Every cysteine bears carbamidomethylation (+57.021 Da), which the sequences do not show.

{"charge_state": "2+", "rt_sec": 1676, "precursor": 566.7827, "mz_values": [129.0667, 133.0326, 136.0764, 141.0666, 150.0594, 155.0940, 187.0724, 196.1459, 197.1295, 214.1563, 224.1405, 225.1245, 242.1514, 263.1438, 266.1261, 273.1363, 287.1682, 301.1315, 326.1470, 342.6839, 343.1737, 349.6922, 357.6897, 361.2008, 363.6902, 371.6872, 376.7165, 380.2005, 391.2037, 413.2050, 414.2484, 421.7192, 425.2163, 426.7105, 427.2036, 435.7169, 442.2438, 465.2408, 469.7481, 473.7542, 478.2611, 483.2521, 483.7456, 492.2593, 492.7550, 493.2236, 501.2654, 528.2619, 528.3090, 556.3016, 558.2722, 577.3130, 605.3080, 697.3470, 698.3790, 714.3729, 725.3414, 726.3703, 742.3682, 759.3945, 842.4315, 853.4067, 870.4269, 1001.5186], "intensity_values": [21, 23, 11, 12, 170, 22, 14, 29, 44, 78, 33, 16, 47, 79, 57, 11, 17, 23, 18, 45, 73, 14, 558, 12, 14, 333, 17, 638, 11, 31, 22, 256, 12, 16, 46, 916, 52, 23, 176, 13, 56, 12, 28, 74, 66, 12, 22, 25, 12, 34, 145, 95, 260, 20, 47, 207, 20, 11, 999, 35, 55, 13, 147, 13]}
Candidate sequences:
#1 ADRVYHQLM 0.99
Mods: none | Matched intensity: 65% | Precursor neutral mass: 1131.551 Da | Termini: one end was not made by the enzyme | Order taken from the database: A1-D2
What each peak is:
* 136.0764 = imm(Y)
* 150.0594 = y1
* 187.0724 = b2
* 214.1563 = int QL-CO
* 242.1514 = int QL
* 263.1438 = y2
* 266.1261 = int HQ
* 273.1363 = int YH-CO
* 301.1315 = int YH
* 326.1470 = b3-NH3
* 343.1737 = b3
* 371.6872 = b6²⁺
* 391.2037 = y3
* 414.2484 = a4
* 425.2163 = b4-NH3
* 426.7105 = b7-H2O²⁺
* 427.2036 = b7-NH3²⁺
* 435.7169 = b7²⁺
* 442.2438 = b4
* 465.2408 = y7-NH3²⁺
* 473.7542 = y7²⁺
* 483.2521 = b8-H2O²⁺
* 483.7456 = b8-NH3²⁺
* 492.2593 = b8²⁺
* 528.2619 = y4
* 556.3016 = int RVYH
* 558.2722 = precursor-NH3²⁺
* 577.3130 = a5
* 605.3080 = b5
* 714.3729 = a6
* 725.3414 = b6-NH3
* 742.3682 = b6
* 842.4315 = a7
* 853.4067 = b7-NH3
* 870.4269 = b7

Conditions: The digesting enzyme was trypsin. Which instrument and fragmentation? Orbitrap Exploris 480 and HCD.